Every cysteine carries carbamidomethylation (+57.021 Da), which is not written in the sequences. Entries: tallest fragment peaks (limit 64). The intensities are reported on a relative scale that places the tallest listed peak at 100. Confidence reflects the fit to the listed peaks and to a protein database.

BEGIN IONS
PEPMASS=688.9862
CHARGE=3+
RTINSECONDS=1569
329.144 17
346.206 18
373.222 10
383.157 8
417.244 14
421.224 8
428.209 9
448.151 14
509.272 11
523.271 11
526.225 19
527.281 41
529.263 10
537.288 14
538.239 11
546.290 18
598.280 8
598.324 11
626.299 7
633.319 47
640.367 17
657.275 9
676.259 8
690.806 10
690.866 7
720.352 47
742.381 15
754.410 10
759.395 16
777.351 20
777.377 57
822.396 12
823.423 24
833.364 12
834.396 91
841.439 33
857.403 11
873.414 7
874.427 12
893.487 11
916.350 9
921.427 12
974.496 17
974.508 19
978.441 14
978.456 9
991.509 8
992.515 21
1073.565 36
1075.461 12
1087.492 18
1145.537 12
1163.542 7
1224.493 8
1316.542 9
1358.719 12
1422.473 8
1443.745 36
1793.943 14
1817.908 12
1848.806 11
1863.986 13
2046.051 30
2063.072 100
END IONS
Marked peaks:
mz,ion
346.206,y3 +AQK
417.244,y4 +A
546.290,y5 +E
633.319,y6 +S
720.352,y7 +S
777.377,y8 +G
834.396,y9 +G
921.427,y10 +S
978.456,y11 +G
527.281,b5
640.367,b6 +L
754.410,b8 +GG
841.439,b9 +S
1087.492,b11 +MD
529.263,y5-NH3
1075.461,y12-H2O
538.239,y12-H2O^2+
1848.806,y20-H2O
509.272,b5-H2O
823.423,b9-H2O
329.144,int(VND)
Proposed peptide: VVVNDLGGSMDGSGGSSEAAQK (99%)
Modifications: none | Molecular formula: C82H137N25O35S | Intensity explained: 45% | Bond coverage: 13 of 21 | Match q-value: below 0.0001 | Protein match: Short-chain alcohol dehydrogenase (CCNA_02178, A0A0H3C9R0) | Protein positions: 35-56 | Observed mass: 2063.937 Da | Residues whose order the peaks leave open: V1-D5, M10-D11, A20-K22

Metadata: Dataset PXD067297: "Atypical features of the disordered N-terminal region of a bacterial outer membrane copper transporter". Derived from Caulobacter vibrioides NA1000. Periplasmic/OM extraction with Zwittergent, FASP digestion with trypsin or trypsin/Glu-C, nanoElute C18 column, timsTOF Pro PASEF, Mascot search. Sample details: strain: NA1000; medium: PYE. Digested with trypsin. Instrument = timsTOF Pro.